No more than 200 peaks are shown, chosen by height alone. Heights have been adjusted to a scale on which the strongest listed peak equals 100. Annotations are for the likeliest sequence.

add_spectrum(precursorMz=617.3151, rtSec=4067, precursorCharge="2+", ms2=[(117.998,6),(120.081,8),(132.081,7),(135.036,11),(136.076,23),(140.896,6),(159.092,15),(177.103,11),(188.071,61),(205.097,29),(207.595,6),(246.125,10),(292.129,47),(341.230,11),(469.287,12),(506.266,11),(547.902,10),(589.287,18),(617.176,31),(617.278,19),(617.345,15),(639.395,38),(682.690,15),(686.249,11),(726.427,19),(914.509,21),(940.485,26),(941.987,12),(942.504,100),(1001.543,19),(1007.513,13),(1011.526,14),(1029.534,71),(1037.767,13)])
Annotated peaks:
y1 205.097
y2 292.129
b3 341.230
b4 469.287
b6 639.395
b7 726.427
b9 942.504
b10 1029.534
b10-H2O 1011.526
b10-H2O(2+) 506.266
a9 914.509
a10 1001.543
immonium W 159.092
Proposed peptide: RIAQGLSSESW
Assignment confidence: 99%
Could also be: none in contention
PTMs: none | Chemical formula: C53H84N16O18 | Error: +0.6 ppm | Cleavages seen: 6 of 10 | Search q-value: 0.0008 | Protein: Sterol regulatory element-binding protein cleavage-activating protein (SCAP, Q12770) | Protein's organism: Homo sapiens | Neutral mass: 1232.616 Da | Stretches of unproven order: R1-A3, G5-L6, S8-E9

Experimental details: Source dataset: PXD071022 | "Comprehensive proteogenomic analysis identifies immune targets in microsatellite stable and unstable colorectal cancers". Organism: Homo sapiens. Recorded for this sample: material: primary tumor tissue (colon); clinical group: mucinous adenocarcinoma; extract: HLA class I peptides (W6/32 immunoprecipitation). Proteolytic digestion was not part of the sample preparation. What were the spectra measured on? Orbitrap Ascend.